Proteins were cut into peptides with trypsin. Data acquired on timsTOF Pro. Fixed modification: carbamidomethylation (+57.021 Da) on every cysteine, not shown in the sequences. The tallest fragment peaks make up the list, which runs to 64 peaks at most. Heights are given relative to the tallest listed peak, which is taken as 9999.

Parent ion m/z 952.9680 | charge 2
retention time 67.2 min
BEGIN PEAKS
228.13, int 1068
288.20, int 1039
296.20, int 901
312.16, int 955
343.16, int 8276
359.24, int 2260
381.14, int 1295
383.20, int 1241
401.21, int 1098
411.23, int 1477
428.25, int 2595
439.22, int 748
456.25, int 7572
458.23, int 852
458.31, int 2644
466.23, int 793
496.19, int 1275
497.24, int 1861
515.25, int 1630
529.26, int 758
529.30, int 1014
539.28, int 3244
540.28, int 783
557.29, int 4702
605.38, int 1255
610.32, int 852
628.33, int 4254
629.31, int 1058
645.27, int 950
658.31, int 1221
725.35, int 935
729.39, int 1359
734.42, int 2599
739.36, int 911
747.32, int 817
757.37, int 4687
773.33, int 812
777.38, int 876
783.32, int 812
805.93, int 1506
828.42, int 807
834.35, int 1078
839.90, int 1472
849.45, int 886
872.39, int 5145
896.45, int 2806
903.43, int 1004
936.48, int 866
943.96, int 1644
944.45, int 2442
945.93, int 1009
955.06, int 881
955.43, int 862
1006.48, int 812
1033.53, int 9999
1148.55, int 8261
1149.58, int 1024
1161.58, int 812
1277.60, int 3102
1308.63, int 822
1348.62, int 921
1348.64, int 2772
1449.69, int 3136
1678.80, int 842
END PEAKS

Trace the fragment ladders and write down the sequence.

The precursor m/z of 952.9680 at charge 2+ translates to a neutral mass of 1903.921 Da.

Stepping through the y ions from the C-terminus, beginning from water plus a proton (19.018):
y2 288.20: +269.18 = possibly L/I + R (order not shown)
y3 359.24: +71.04 = A
y4 458.31: +99.07 = V
y5 605.38: +147.07 = F
y6 734.42: +129.04 = E
y7 849.45: +115.03 = D
y8 936.48: +87.03 = S
y9 1033.53: +97.05 = P
y10 1148.55: +115.02 = D
y11 1277.60: +129.05 = E
y12 1348.64: +71.04 = A
y13 1449.69: +101.05 = T
Final y -> MH+: 455.24 = a stretch of undetermined residues

b series (read from the N-terminus; start 1.007, a proton):
b2 228.13: +227.12 = possibly A + R, or L/I + N, or Q + V (order not shown)
b3 343.16: +115.03 = D
b4 456.25: +113.09 = L/I
b5 557.29: +101.04 = T
b6 628.33: +71.04 = A
b7 757.37: +129.04 = E
b8 872.39: +115.02 = D

From these steps alone: <227.12>DLTAEDPSDEFVA<269.18>. Each L may be isoleucine.

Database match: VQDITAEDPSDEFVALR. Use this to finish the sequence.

- VQ: calculated 227.127, observed 227.12
- LR: calculated 269.185, observed 269.18
Its calculated mass is 1903.916 Da, and the precursor gives 1903.921.

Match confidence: very strong, 99%
Ion assignments:
  228.13 b2
  288.20 y2
  343.16 b3
  359.24 y3
  401.21 int(DITA)
  428.25 a4
  439.22 b4-NH3
  456.25 b4
  458.31 y4
  529.30 a5
  539.28 b5-H2O
  557.29 b5
  605.38 y5
  610.32 b6-H2O
  628.33 b6
  725.35 y13 2+
  734.42 y6
  739.36 b7-H2O
  757.37 b7
  849.45 y7
  872.39 b8
  903.43 y16 2+
  936.48 y8
  943.96 p-H2O 2+
  944.45 p-NH3 2+
  1033.53 y9
  1148.55 y10
  1277.60 y11
  1348.64 y12
  1449.69 y13